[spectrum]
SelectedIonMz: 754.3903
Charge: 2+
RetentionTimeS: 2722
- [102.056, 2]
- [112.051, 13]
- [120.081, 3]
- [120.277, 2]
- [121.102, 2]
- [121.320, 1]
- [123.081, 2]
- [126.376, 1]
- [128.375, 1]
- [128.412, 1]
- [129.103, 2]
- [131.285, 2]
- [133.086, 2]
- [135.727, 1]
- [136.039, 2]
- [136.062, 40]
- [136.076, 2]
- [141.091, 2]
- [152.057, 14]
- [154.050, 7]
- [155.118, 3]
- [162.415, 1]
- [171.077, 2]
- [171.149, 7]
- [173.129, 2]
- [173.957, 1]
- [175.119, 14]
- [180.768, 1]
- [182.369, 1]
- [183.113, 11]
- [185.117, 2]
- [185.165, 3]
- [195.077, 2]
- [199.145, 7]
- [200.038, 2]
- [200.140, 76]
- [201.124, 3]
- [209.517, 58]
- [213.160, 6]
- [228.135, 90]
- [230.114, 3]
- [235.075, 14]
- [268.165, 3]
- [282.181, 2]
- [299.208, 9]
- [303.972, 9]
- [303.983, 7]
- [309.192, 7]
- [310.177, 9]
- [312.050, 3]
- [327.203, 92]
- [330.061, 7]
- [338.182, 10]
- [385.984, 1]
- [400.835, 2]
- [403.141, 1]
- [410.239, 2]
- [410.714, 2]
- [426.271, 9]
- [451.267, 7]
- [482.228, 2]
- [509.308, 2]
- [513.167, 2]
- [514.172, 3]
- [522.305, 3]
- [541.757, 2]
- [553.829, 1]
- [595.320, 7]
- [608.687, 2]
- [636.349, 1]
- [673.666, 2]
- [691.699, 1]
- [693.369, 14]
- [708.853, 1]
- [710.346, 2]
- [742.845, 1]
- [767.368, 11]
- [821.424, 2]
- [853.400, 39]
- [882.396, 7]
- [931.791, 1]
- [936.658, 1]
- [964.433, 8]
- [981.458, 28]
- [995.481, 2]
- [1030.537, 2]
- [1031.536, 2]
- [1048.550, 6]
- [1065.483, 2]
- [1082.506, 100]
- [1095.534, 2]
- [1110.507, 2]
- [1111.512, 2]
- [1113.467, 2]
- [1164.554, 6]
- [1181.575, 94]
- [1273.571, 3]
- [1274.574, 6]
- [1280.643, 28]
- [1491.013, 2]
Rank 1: NLVVTQC(+57.02)GNAIYR 99%
Modifications: carbamidomethylation on C7; Calculated monoisotopic mass: 1506.7613 Da; Precursor error: +3.1 ppm; Matched intensity: 69%; Cleavages seen: 11 of 12; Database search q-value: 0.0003; Protein match: Guanylate cyclase soluble subunit beta-1 (Gucy1b1, O54865); Position in protein: 226-238; Measured neutral mass: 1506.766 Da; Stretches of unproven order: N1-L2
Explained peaks: {"1082.506": "y9+", "1181.575": "y10+", "327.203": "b3+", "228.135": "b2+", "200.140": "a2+", "853.400": "y7+", "1280.643": "y11+", "981.458": "y8+", "693.369": "y6+", "175.119": "y1+", "183.113": "VT-H2O internal", "338.182": "y2+", "299.208": "a3+", "310.177": "b3-NH3+", "426.271": "b4+", "964.433": "y8-NH3+", "199.145": "VV internal", "171.149": "VV-CO internal", "309.192": "b3-H2O+", "451.267": "y3+", "1164.554": "y10-NH3+", "213.160": "LV internal", "230.114": "TQ internal", "201.124": "VT internal", "185.165": "LV-CO internal", "522.305": "y4+", "136.076": "Y immonium", "541.757": "y9++", "1065.483": "y9-NH3+", "173.129": "VT-CO internal", "509.308": "b5-H2O+", "403.141": "C(+57.02)GNA internal", "636.349": "y5+"}

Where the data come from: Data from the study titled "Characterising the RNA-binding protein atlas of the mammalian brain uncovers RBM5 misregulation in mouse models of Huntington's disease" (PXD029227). The analysed material came from Mus musculus. The proteins were cleaved with trypsin. The fragmentation method was HCD.